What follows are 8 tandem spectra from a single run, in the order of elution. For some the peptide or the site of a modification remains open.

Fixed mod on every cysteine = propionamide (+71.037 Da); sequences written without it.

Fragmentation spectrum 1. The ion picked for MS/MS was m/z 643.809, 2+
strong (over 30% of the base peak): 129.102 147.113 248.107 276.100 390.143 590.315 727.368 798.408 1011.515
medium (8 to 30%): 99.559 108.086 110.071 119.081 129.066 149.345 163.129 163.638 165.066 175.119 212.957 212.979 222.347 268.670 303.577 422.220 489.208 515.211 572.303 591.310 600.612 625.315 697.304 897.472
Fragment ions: y1+ +K 147.11 | y4+ +SST 422.22 | y6+ +PA 590.32 | y7+ +H 727.37 | y8+ +A 798.41 | y9+ +V 897.47 | y10+ +N 1011.52 | b2+ +TC 276.10 | b3+ +N 390.14 | b4+ +V 489.21 | b6+ +AH 697.30 | y1-H2O+ 129.10 | y6-H2O+ 572.30 | a2+ 248.11 | imm. H 110.07
Proposed peptide: TCNVAHPASSTK
Conf.: secure, 99%
Alternative assignments: none
Modified residues: only the fixed ones; Precursor neutral mass: 1285.603 Da

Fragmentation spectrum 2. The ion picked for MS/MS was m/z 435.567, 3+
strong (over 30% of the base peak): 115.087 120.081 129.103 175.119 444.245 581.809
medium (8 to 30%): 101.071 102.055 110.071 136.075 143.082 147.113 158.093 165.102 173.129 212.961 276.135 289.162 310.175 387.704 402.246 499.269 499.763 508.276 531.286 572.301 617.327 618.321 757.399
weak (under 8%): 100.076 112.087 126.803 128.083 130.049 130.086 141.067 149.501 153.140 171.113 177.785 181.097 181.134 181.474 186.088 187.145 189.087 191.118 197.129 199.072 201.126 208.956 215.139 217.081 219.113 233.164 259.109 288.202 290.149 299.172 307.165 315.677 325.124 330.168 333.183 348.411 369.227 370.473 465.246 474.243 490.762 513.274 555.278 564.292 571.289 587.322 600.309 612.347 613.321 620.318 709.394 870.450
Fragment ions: y1+ +R 175.12 | y4++ +PW[Oxidation]R 315.68 | y6++ +GS 387.70 | y7++ +L 444.25 | y8++ +Q 508.28 | y9++ +F 581.81 | y10++ +A 617.33 | b2+ +AA 143.08 | b3+ +F 290.15 | y1-NH3+ 158.09 | y4-NH3+ 613.32 | y4-NH3++ 307.17 | y7-NH3+ 870.45 | y8-H2O++ 499.27 | y8-NH3++ 499.76 | b6-NH3+ 571.29 | a2+ 115.09 | int. LG 171.11 | int. AF-CO 191.12 | int. AF 219.11 | int. FQ 276.14 | int. QLG 299.17 | imm. Q 101.07 | imm. R-NH3 112.09 | imm. F 120.08
Proposed peptide: AAFQLGSPW[Oxidation]RR
Conf.: favoured, 70%
Alternative assignments: none
Precursor neutral mass: 1303.679 Da

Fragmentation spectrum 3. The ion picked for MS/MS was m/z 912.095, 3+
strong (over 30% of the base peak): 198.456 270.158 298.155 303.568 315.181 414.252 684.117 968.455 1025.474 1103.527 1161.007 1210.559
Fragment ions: y8+ 968.46 | y18++ 1025.47 | y21++ +DGV 1161.01 | y22++ +V 1210.56 | b2+ +WK 315.18 | b3+ +V 414.25 | b2-NH3+ 298.16
Proposed peptide: WKVDGVTQSSSN[Deamidated]FQNSFTDQDSKK
Conf.: outside chance, 15%
Alternative assignments: WKVDGVTQSSSNFQNSFTDQDSKK with an M+1 precursor (outside chance, 10%); WKVDGVTQSSSNFQ[Deamidated]NSFTDQDSKK (outside chance, 10%); WKVDGVTQSSSNFQN[Deamidated]SFTDQDSKK (outside chance, 10%)
Precursor neutral mass: 2733.263 Da

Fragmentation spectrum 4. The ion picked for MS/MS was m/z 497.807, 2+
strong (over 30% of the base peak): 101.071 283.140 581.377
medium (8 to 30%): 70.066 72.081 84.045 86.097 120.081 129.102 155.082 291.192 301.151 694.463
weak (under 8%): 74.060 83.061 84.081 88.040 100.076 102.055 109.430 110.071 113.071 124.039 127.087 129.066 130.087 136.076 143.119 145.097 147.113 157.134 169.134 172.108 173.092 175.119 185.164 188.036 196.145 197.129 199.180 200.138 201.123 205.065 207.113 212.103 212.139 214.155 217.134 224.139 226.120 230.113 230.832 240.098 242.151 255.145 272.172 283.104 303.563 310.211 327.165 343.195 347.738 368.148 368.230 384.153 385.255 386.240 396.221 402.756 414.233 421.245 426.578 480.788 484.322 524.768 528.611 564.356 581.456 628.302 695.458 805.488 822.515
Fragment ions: y1+ +R 175.12 | y2+ +P 272.17 | y3+ +L 385.26 | y4+ +V 484.32 | y5+ +P 581.38 | y5++ 291.19 | y6+ +L 694.46 | y6++ 347.74 | y7+ +Q 822.52 | b2+ +AT 173.09 | b3+ +Q 301.15 | b4+ +L 414.23 | y2-NH3+ 255.15 | y3-NH3+ 368.23 | y5-NH3+ 564.36 | y7-NH3+ 805.49 | b2-H2O+ 155.08 | b3-H2O+ 283.14 | b4-H2O+ 396.22 | a2+ 145.10 | a4+ 386.24 | int. PV-CO 169.13 | int. PV 197.13 | int. TQ-H2O 212.10 | int. QL-CO 214.16 | int. TQ 230.11 | int. QL 242.15 | int. LPV 310.21 | int. TQL 343.20 | imm. P 70.07 | imm. V 72.08 | imm. T 74.06 | imm. Q-NH3 84.05 | imm. L/I 86.10 | imm. Q 101.07
Proposed peptide: ATQLPVLPR
Conf.: secure, 99%
Alternative assignments: none
Modified residues: none; Precursor neutral mass: 993.599 Da

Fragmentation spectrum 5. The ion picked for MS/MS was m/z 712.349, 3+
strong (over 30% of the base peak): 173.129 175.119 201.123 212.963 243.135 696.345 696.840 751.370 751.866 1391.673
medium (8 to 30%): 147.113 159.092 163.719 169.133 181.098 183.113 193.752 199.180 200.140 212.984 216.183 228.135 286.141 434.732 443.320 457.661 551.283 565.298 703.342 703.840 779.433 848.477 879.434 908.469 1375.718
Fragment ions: y1+ +R 175.12 | y6+ 779.43 | y7+ +E 908.47 | y12+ 1391.67 | y12++ 696.35 | b3+ +GDL 286.14 | y13-H2O++ 751.37 | y13-NH3++ 751.87 | b9-H2O+ 879.43 | y12++ 13C 696.84
Proposed peptide: GDLESLQPGDDVEFTIKDR with an M+1 precursor
Conf.: probable, 90%
Alternative assignments: none
Modified residues: none; Species: Bos taurus; Precursor neutral mass: 2134.025 Da (M+1 peak)

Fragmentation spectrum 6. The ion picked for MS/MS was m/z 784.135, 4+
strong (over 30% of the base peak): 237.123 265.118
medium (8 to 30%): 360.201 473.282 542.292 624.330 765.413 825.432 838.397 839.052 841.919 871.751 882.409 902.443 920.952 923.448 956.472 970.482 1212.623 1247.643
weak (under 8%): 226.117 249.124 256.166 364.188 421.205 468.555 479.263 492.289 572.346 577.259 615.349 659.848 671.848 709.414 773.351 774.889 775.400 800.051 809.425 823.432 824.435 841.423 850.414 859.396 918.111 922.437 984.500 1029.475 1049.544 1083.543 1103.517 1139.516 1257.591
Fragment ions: y3+ +GQR 360.20 | y4+ +L 473.28 | y5+ +V 572.35 | y6+ +H 709.41 | y8+ +M[Oxidation]N 970.48 | y9++ +I 542.29 | y10+ +E 1212.62 | y14++ 841.42 | y17++ +KAS 984.50 | y21+++ 800.05 | y25+++ 923.45 | y26+++ +V 956.47 | b2+ +TY 265.12 | b3+ +V 364.19 | b4+ +G 421.21 | b16++ 838.40 | y14-CH4SO++ 809.43 | b9-H2O+ 902.44 | a2+ 237.12 | int. PQ 226.12 | int. VGV 256.17 | y14++ 13C 841.92
Proposed peptide: TYVGVVDGEDEKASPQLMEIM[Oxidation]NHVLGQR with an M+2 precursor
Conf.: probable, 85%
Alternative assignments: TYVGVVDGEDEKASPQ[Deamidated]LMEIM[Oxidation]NHVLGQR with an M+1 precursor (outside chance, 5%)
Deamidation and a 13C precursor both add about 1 Da.
Modified residues: oxidation on M21; Species: Bos taurus; Precursor neutral mass: 3132.511 Da (M+2 peak)

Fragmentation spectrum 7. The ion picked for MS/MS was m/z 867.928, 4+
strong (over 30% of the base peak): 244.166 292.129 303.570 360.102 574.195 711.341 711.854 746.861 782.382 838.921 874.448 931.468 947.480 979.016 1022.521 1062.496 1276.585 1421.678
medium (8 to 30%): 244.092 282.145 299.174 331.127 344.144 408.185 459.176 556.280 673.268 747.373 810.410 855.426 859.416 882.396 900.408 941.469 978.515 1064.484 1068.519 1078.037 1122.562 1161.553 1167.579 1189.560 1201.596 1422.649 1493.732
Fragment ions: y2+ +PK 244.17 | y8+ 1122.56 | y11+ +PSD 1421.68 | y11++ 711.34 | y12++ +A 746.86 | y13++ +A 782.38 | y14++ +L 838.92 | y15++ +A 874.45 | y16++ +N 931.47 | y20++ 1189.56
Proposed peptide: EVYQKIETVNESWNALAAPSDKLYCWNPK with an M+1 precursor
Conf.: favoured, 80%
Alternative assignments: none
Precursor neutral mass: 3467.683 Da (M+1 peak)

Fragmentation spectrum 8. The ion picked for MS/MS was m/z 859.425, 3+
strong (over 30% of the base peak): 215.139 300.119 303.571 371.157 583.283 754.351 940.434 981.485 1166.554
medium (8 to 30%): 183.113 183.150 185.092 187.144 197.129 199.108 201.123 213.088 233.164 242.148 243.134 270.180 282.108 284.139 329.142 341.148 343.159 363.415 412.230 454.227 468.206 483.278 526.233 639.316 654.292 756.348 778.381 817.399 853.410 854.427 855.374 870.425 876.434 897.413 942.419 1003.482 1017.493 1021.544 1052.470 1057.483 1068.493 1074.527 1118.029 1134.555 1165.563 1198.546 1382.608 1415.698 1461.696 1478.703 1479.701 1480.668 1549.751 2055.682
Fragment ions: y4+ 526.23 | y5+ +L 639.32 | y6+ +D 754.35 | y7+ +W 940.43 | y8+ +Q 1068.49 | y12+ 1478.70 | y13+ +A 1549.75 | b2+ +EI 243.13 | b15++ 817.40 | y7-CH4SO+ 876.43 | y12-NH3+ 1461.70 | a2+ 215.14 | int. PSD-H2O 282.11 | int. PSD 300.12 | int. PSDA 371.16 | int. PSDAP 468.21 | int. PSDAPW 654.29 | y12+ 13C 1479.70
Proposed peptide: EIPSDAPWKAPLAEQWDLMTM[Oxidation]K with an M+3 precursor
Conf.: outside chance, 35%
Alternative assignments: EIPSDAPWKAPLAEQ[Deamidated]WDLM[Oxidation]TMK with an M+2 precursor (outside chance, 30%); EIPSDAPWKAPLAEQWDLM[Oxidation]TMK with an M+3 precursor (outside chance, 25%)
Species: Bos taurus; Precursor neutral mass: 2575.253 Da (M+3 peak)

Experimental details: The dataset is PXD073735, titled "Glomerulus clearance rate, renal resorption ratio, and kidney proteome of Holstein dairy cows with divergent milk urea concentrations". Organism of origin: Bos taurus. Conditions of this sample: strain: German Holstein; material: kidney cortex and medulla; medium: total mixed ration, 15% crude protein. Digest: trypsin. Mass spectrometer used: Q Exactive HF.